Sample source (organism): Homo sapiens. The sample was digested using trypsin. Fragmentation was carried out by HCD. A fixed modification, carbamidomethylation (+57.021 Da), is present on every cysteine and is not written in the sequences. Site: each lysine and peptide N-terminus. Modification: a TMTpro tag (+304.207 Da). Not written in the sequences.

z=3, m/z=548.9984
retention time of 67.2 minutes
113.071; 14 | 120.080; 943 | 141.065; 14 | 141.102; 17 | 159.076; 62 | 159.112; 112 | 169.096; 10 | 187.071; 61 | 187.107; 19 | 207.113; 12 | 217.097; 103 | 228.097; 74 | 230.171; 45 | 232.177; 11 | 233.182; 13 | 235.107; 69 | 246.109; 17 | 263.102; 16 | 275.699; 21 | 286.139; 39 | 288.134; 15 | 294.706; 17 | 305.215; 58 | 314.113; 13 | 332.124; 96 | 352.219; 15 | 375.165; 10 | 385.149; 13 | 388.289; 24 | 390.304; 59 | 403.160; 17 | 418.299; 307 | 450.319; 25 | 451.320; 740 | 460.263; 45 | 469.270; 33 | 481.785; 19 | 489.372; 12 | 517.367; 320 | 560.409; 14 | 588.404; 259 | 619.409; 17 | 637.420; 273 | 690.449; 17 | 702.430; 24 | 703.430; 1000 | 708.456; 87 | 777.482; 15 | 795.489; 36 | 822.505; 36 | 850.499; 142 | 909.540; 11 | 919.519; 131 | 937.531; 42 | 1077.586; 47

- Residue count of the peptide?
  10 residues long.

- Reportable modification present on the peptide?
  Nope.

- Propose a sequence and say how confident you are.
  IVADFSASVK
Confidence: almost certain
Other candidates: n/a

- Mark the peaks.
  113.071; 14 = none | 120.080; 943 = immonium F | 141.065; 14 = int(SA-H2O) | 141.102; 17 = none | 159.076; 62 = int(SA) | 159.112; 112 = int(SV-CO) | 169.096; 10 = int(SV-H2O) | 187.071; 61 = int(AD) | 187.107; 19 = int(SV) | 207.113; 12 = int(FS-CO) | 217.097; 103 = int(FS-H2O) | 228.097; 74 = int(SAS-H2O) | 230.171; 45 = none | 232.177; 11 = none | 233.182; 13 = none | 235.107; 69 = int(FS) | 246.109; 17 = int(SAS) | 263.102; 16 = int(DF) | 275.699; 21 = y2^2+ | 286.139; 39 = int(VAD) | 288.134; 15 = none | 294.706; 17 = none | 305.215; 58 = cleaved tag | 314.113; 13 = none | 332.124; 96 = none | 352.219; 15 = none | 375.165; 10 = none | 385.149; 13 = none | 388.289; 24 = none | 390.304; 59 = a1 | 403.160; 17 = none | 418.299; 307 = b1 | 450.319; 25 = none | 451.320; 740 = y1 | 460.263; 45 = none | 469.270; 33 = none | 481.785; 19 = none | 489.372; 12 = a2 | 517.367; 320 = b2 | 560.409; 14 = a3 | 588.404; 259 = b3 | 619.409; 17 = y3-H2O | 637.420; 273 = y3 | 690.449; 17 = y4-H2O | 702.430; 24 = none | 703.430; 1000 = b4 | 708.456; 87 = y4 | 777.482; 15 = y5-H2O | 795.489; 36 = y5 | 822.505; 36 = a5 | 850.499; 142 = b5 | 909.540; 11 = a6 | 919.519; 131 = b6-H2O | 937.531; 42 = b6 | 1077.586; 47 = b8-H2O

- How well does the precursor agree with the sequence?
  -0.6 ppm, based on a calculated m/z of 548.9987.

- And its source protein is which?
  GMP synthase [glutamine-hydrolyzing] (GMPS, P49915), residues 468 to 477.

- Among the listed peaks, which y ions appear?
  y1, y2, y3, y4 and y5.

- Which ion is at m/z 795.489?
  m/z 795.489 = y5; the last 5 residues (SASVK), charge 1+.